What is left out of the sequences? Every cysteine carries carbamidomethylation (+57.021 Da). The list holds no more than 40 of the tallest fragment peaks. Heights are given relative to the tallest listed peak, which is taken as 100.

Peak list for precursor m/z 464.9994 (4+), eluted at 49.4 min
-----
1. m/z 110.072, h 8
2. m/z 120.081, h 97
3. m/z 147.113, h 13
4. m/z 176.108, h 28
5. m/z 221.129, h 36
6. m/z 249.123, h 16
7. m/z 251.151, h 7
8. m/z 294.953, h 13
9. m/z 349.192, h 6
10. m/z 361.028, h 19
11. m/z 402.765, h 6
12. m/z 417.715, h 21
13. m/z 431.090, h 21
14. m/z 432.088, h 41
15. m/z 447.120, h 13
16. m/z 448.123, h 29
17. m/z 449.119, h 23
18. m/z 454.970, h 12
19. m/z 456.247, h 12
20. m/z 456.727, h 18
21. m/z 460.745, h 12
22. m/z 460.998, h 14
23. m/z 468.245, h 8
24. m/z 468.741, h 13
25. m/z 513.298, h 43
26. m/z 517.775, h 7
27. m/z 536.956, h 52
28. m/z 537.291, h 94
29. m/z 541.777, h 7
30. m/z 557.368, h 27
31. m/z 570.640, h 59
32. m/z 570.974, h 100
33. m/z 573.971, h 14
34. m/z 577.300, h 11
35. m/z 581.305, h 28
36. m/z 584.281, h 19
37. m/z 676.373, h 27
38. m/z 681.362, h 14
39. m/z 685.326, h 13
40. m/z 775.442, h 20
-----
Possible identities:
  FTSARPGDLHVVLDMAK [99%]
Backbone bonds with an ion: 8 of 16
Protein's organism: Homo sapiens
Matched peaks:
H immonium 110.072
F immonium 120.081
y1+ 147.113
a2+ 221.129
b2+ 249.123
y3+ 349.192
precursor-NH3++++ 460.745
precursor-NH3++++ isotope 460.998
y9++ 513.298
y15+++ 536.956
y15+++ isotope 537.291
b10++ 541.777
y16+++ 570.640
y16+++ isotope 570.974
y5+ 577.300
y6+ 676.373
y7+ 775.442

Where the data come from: The specimen is from Homo sapiens. Fragmentation: HCD.